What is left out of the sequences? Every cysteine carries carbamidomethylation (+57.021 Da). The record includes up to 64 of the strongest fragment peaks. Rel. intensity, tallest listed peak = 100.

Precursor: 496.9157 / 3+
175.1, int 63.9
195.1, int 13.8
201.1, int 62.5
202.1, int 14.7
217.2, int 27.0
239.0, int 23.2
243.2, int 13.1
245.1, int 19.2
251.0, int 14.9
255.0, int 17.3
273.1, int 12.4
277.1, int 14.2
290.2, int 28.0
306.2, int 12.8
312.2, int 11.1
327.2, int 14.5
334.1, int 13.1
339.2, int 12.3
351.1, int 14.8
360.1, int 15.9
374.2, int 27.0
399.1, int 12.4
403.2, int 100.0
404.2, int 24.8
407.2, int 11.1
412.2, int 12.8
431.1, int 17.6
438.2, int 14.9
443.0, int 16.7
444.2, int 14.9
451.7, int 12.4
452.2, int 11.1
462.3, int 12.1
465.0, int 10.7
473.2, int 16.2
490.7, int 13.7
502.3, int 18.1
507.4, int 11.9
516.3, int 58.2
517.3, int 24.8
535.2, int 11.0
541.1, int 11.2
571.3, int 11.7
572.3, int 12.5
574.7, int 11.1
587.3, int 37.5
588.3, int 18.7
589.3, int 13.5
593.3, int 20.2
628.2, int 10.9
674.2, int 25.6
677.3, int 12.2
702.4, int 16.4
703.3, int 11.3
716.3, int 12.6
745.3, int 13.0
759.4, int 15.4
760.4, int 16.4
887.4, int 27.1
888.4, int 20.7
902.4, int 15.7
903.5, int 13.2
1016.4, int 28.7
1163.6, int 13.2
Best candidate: DLPFEGAGDALLDR (confidence 99%)
Backbone bonds with an ion: 10 of 13; Protein: ornithine cyclodeaminase (Tery_4659, Q10VU6); Measured neutral mass: 1487.725 Da; Order taken from the database: D1-P3, G6-A7
Labelled peaks:
175.1, int 63.9 [y1+]
195.1, int 13.8 [?]
201.1, int 62.5 [a2+]
202.1, int 14.7 [?]
217.2, int 27.0 [?]
239.0, int 23.2 [?]
243.2, int 13.1 [?]
245.1, int 19.2 [?]
251.0, int 14.9 [?]
255.0, int 17.3 [?]
273.1, int 12.4 [y2-NH3+]
277.1, int 14.2 [?]
290.2, int 28.0 [y2+]
306.2, int 12.8 [?]
312.2, int 11.1 [?]
327.2, int 14.5 [?]
334.1, int 13.1 [?]
339.2, int 12.3 [?]
351.1, int 14.8 [?]
360.1, int 15.9 [?]
374.2, int 27.0 [?]
399.1, int 12.4 [?]
403.2, int 100.0 [y3+]
404.2, int 24.8 [y3+ M+1]
407.2, int 11.1 [?]
412.2, int 12.8 [?]
431.1, int 17.6 [?]
438.2, int 14.9 [?]
443.0, int 16.7 [?]
444.2, int 14.9 [?]
451.7, int 12.4 [b9++]
452.2, int 11.1 [?]
462.3, int 12.1 [?]
465.0, int 10.7 [?]
473.2, int 16.2 [b4+]
490.7, int 13.7 [?]
502.3, int 18.1 [?]
507.4, int 11.9 [?]
516.3, int 58.2 [y4+]
517.3, int 24.8 [y4+ M+1]
535.2, int 11.0 [?]
541.1, int 11.2 [?]
571.3, int 11.7 [?]
572.3, int 12.5 [?]
574.7, int 11.1 [?]
587.3, int 37.5 [y5+]
588.3, int 18.7 [y5+ M+1]
589.3, int 13.5 [?]
593.3, int 20.2 [?]
628.2, int 10.9 [?]
674.2, int 25.6 [?]
677.3, int 12.2 [?]
702.4, int 16.4 [y6+]
703.3, int 11.3 [?]
716.3, int 12.6 [?]
745.3, int 13.0 [?]
759.4, int 15.4 [y7+]
760.4, int 16.4 [?]
887.4, int 27.1 [y9+]
888.4, int 20.7 [?]
902.4, int 15.7 [b9+]
903.5, int 13.2 [?]
1016.4, int 28.7 [y10+]
1163.6, int 13.2 [y11+]

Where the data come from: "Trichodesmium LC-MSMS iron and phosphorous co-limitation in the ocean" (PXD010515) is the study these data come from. The sample material stems from Trichodesmium erythraeum IMS101. Conditions of this sample: strain: IMS101. Digestion of the proteins employed trypsin. The instrument was Orbitrap Fusion. MS2 resolution: low (0.5 m/z tolerance).